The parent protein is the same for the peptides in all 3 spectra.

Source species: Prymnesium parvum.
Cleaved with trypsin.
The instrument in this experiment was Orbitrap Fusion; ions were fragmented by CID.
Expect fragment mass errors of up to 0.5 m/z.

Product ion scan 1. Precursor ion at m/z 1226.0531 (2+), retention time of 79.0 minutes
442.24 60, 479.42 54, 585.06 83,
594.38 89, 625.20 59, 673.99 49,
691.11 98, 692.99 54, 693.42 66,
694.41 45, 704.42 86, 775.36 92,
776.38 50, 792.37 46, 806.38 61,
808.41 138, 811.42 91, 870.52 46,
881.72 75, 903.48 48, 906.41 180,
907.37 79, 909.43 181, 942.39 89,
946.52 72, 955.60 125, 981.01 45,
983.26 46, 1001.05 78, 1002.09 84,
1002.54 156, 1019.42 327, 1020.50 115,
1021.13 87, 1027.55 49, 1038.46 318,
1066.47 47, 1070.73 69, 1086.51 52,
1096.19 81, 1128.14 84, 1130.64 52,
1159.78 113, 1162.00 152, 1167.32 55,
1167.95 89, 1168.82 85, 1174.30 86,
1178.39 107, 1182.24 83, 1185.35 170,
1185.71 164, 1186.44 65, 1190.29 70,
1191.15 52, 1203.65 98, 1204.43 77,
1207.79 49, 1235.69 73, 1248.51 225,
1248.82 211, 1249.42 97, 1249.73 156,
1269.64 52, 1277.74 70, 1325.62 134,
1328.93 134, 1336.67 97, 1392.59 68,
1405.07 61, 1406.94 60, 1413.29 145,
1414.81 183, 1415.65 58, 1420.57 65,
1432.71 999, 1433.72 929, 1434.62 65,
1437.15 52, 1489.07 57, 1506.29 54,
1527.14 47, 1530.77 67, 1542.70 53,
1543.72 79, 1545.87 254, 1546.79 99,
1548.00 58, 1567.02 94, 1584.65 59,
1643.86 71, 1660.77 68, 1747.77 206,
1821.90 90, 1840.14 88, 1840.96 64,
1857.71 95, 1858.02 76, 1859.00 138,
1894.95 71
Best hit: VVQDDM[Oxidation]SDLPSPIETDVSSDASK, probability 99%
Peak identities: 594.38 y6; 693.42 y7; 808.41 y8; 909.43 y9; 1038.46 y10; 1248.51 y12; 1432.71 y14; 1545.87 y15; 1660.77 y16; 1747.77 y17; 1894.95 y18; 442.24 b4; 704.42 b6; 906.41 b8; 1019.42 b9; 1203.65 b11; 1542.70 b14; 1857.71 b17; 1002.54 b9-NH3; 907.37 b8 13C; 1433.72 y14 13C; 1546.79 y15 13C

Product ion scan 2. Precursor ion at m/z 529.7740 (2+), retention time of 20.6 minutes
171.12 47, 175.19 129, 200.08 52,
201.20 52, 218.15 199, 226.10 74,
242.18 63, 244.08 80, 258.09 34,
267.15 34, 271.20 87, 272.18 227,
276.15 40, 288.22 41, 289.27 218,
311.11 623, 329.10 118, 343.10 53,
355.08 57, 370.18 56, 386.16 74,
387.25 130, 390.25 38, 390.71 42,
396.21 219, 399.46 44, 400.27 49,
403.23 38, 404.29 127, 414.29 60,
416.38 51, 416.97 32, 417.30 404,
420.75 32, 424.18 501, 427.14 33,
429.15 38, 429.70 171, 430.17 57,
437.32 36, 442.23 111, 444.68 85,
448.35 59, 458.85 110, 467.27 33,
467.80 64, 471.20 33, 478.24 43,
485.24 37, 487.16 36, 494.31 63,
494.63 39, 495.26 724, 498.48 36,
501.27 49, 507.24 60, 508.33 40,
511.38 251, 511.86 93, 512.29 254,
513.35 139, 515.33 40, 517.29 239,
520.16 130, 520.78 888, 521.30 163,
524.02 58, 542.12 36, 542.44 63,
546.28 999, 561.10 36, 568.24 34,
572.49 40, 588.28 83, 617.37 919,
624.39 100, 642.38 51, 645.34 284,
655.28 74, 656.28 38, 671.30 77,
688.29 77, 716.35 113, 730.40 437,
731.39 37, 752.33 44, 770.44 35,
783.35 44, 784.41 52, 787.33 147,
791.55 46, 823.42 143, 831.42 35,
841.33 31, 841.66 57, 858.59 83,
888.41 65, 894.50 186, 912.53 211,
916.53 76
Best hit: EAQLAEQAAK, probability 99%
Peak identities: 218.15 y2; 289.27 y3; 417.30 y4; 546.28 y5; 617.37 y6; 730.40 y7; 858.59 y8; 429.70 y8^2+; 329.10 b3; 442.23 b4; 513.35 b5; 642.38 b6; 770.44 b7; 912.53 b9; 271.20 y3-H2O; 272.18 y3-NH3; 400.27 y4-NH3; 311.11 b3-H2O; 424.18 b4-H2O; 495.26 b5-H2O; 624.39 b6-H2O; 752.33 b7-H2O; 823.42 b8-H2O; 894.50 b9-H2O; 414.29 a4; 520.78 prec-H2O^2+; 731.39 y7 13C

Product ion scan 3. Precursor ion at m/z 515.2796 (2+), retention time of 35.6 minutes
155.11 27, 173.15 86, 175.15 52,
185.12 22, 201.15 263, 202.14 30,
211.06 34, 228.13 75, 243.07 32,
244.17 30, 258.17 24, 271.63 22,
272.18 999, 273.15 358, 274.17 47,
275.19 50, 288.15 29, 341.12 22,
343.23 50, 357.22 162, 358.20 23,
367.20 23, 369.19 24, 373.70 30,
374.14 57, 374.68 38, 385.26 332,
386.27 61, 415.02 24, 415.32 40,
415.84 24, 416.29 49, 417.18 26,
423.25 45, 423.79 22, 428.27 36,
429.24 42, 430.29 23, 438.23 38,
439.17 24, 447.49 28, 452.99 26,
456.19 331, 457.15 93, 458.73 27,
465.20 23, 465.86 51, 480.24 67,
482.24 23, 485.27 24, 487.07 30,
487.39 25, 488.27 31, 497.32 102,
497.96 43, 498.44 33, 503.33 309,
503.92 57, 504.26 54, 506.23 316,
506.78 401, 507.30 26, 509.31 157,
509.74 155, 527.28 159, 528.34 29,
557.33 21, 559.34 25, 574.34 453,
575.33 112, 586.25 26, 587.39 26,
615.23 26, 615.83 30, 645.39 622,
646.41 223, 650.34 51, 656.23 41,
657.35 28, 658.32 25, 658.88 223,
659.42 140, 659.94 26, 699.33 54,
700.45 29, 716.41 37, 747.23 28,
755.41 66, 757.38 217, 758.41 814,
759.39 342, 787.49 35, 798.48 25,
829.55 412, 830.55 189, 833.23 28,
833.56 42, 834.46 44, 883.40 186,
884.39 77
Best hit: AEALAAEVQK, probability 99%
Peak identities: 275.19 y2; 503.33 y4; 574.34 y5; 645.39 y6; 758.41 y7; 829.55 y8; 201.15 b2; 272.18 b3; 385.26 b4; 456.19 b5; 527.28 b6; 755.41 b8; 883.40 b9; 258.17 y2-NH3; 485.27 y4-H2O; 557.33 y5-NH3; 367.20 b4-H2O; 438.23 b5-H2O; 509.31 b6-H2O; 173.15 a2; 357.22 a4 or y3-NH3; 506.23 prec-H2O^2+; 386.27 b4 13C; 457.15 b5 13C; 528.34 b6 13C; 575.33 y5 13C; 646.41 y6 13C; 759.39 y7 13C; 830.55 y8 13C; 884.39 b9 13C

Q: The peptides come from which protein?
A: Methyl-accepting transducer domain-containing protein (AB1Y20_013149, A0AB34IMR1).